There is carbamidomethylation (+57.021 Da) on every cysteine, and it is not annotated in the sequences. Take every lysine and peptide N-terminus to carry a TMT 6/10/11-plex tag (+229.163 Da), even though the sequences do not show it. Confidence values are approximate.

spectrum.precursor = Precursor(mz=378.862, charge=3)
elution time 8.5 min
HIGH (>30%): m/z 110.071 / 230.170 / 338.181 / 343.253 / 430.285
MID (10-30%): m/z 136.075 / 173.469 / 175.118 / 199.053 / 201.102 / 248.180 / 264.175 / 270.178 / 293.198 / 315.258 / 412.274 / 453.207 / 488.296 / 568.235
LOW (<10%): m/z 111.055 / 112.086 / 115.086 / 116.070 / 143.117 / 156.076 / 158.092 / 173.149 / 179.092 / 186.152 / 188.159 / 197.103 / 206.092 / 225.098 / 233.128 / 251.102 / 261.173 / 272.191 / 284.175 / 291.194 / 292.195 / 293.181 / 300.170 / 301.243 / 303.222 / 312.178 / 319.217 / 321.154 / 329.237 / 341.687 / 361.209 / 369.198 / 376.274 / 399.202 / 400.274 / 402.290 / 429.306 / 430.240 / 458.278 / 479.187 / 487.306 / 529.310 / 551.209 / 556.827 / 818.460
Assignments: 175.118 = y1 +R | 338.181 = y2 +Y | 453.207 = y3 +D | 568.235 = y4 +N[Deamidated] | 343.253 = b1 +I | 430.285 = b2 +S | 284.175 = b3²⁺ +H | 341.687 = b4²⁺ +N[Deamidated] | 399.202 = b5²⁺ +D | 158.092 = y1-NH3 | 321.154 = y2-NH3 | 551.209 = y4-NH3 | 412.274 = b2-H2O | 315.258 = a1 | 402.290 = a2 | 197.103 = internal SH-CO | 225.098 = internal SH | 110.071 = H immonium | 112.086 = R-NH3 immonium | 136.075 = Y immonium | 230.170 = tag ion
Best hit: ISHN[Deamidated]DYR (confidence 99%)
Modified residues: deamidation on N4; Intensity explained: 64%; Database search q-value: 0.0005; From protein: Nucleoporin NUP120 (NUP120, G0S0E7); Species: Chaetomium thermophilum; Observed mass: 1133.564 Da

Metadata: In terms of species, the sample is from Thermochaetoides thermophila. Sample details: strain: CGMCC 3.17990; material: mycelium; medium: CCM medium; time: 3 days growth; temperature: 30, 50 and 55 °C mixed in one TMT set; fraction: 5. The protease here was trypsin. MS2 spectra: HCD, acquired on Q Exactive Plus.